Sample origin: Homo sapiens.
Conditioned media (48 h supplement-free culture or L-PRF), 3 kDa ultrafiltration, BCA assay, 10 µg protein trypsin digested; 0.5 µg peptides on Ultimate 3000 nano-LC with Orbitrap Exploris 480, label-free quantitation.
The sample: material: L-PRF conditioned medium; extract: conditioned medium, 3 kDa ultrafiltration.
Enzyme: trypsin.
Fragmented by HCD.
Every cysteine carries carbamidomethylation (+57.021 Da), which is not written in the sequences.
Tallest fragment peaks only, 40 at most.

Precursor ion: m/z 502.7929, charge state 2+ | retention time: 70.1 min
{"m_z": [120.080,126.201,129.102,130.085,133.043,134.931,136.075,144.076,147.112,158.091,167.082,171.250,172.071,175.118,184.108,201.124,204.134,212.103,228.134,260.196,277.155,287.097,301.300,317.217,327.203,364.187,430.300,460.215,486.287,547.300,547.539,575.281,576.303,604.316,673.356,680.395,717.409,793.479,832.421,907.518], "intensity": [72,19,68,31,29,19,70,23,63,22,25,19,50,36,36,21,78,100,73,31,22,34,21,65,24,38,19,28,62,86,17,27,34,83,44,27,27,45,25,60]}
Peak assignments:
129.102 y(1)-H2O
130.085 y(1)-NH3
136.075 Imm-Y
147.112 y(1)
184.108 a(2)
204.134 y(2)
212.103 b(2)
317.217 y(3)
364.187 int LSY
430.300 y(4)
575.281 b(5)
680.395 y(6)
793.479 y(7)
907.518 y(8)
Best hit: PNLSYIIGK (confidence 0.99)
Formula: C47H77N11O13
Calculated mass: 1003.5702 Da
Precursor mass error: +1.0 ppm
Intensity explained: 43%
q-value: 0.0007
Protein match: Complement C3 (C3, P01024)
Species: Homo sapiens
Neutral mass: 1003.571 Da